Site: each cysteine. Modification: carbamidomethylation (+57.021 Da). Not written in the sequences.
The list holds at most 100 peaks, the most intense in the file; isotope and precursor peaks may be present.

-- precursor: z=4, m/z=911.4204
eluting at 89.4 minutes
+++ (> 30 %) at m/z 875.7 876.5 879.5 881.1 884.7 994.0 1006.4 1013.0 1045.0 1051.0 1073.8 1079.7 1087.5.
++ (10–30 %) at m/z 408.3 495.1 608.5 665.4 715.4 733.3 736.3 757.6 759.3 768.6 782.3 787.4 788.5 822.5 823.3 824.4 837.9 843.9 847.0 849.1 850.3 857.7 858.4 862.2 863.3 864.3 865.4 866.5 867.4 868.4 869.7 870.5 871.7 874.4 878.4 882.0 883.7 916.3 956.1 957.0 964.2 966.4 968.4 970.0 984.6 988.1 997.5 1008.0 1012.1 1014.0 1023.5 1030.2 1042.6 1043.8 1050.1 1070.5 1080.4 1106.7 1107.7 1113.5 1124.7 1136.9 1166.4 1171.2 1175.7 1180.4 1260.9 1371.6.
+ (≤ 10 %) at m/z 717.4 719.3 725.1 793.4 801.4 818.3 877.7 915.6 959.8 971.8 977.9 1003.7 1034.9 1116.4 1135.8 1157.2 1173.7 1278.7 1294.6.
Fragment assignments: 408.3 y3, 495.1 y4, 608.5 y5, 665.4 y6, 736.3 y7, 966.4 y9, 1023.5 y10, 1371.6 y13, 717.4 b15++, 822.5 b17++, 915.6 b18++, 1087.5 b21++, 1136.9 b22++, 1180.4 b23++, 1124.7 y11 or y32+++
Top hit: ALSAPHGAHFGQGSDPIWLDDVSCTGTEAGLSTCK (0.99)
Modified residues: only the fixed ones; Formula: C155H236N44O54S2; Theoretical neutral mass: 3641.6515 Da; Precursor mass error: +0.3 ppm; Matched intensity: 13%; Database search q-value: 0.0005; Observed mass: 3641.652 Da; Residues the ladder does not order: A1-D15, P16-I17, L19-D21, C24-T25, T27-E28, T33-K35

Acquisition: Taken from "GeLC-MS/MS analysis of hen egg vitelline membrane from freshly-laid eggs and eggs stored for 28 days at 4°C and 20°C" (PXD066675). Species of origin: Gallus gallus. Experimental condition: strain: Lohmann Tradition laying hens; material: egg vitelline membrane; time: 28 days storage; treatment: storage at 4 °C. Proteolytic enzyme: trypsin. Note that the instrument was LTQ Orbitrap Velos. The fragment scans are low resolution (about ±0.5 m/z).